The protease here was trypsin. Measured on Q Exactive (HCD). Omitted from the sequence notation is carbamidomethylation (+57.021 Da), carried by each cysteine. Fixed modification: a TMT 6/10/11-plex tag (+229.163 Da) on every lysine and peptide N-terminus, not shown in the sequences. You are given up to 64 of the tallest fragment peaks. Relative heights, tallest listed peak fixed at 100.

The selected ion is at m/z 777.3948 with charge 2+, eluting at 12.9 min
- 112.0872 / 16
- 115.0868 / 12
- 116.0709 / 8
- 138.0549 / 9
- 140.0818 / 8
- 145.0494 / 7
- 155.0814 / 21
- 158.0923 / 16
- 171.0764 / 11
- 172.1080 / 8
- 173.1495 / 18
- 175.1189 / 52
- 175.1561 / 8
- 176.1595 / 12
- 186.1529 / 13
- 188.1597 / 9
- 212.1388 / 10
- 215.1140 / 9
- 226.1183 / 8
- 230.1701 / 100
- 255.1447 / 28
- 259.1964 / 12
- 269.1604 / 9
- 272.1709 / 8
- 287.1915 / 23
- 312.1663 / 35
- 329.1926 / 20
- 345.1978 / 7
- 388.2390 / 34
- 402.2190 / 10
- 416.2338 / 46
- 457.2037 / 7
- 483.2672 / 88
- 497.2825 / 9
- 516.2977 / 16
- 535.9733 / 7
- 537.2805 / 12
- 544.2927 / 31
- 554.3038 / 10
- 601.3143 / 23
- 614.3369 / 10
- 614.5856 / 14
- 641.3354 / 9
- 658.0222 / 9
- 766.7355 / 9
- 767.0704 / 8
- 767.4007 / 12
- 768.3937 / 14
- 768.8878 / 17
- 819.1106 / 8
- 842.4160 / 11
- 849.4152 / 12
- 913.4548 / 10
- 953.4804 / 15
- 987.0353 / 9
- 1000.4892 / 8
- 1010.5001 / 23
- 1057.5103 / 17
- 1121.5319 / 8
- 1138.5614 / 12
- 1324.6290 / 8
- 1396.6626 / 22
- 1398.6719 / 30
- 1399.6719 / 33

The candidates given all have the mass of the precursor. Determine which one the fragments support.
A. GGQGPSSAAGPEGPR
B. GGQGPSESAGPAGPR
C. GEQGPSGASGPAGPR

Answer C: GEQGPSGASGPAGPR.

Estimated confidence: 0.99
Assignments: 175.1189 (y1), 272.1709 (y2), 329.1926 (y3), 497.2825 (y5), 554.3038 (y6), 641.3354 (y7), 953.4804 (y11), 1010.5001 (y12), 1138.5614 (y13), 287.1915 (b1), 416.2338 (b2), 544.2927 (b3), 601.3143 (b4), 842.4160 (b7), 913.4548 (b8), 1000.4892 (b9), 1057.5103 (b10), 158.0923 (y1-NH3), 255.1447 (y2-NH3), 312.1663 (y3-NH3), 537.2805 (y6-NH3), 1121.5319 (y13-NH3), 259.1964 (a1), 388.2390 (a2), 516.2977 (a3), 768.3937 (prec-H2O^2+), 768.8878 (prec-NH3^2+), 155.0814 (int(GP)), 226.1183 (int(GPA)), 457.2037 (int(PSGASG)), 112.0872 (imm R-NH3), 230.1701 (whole tag)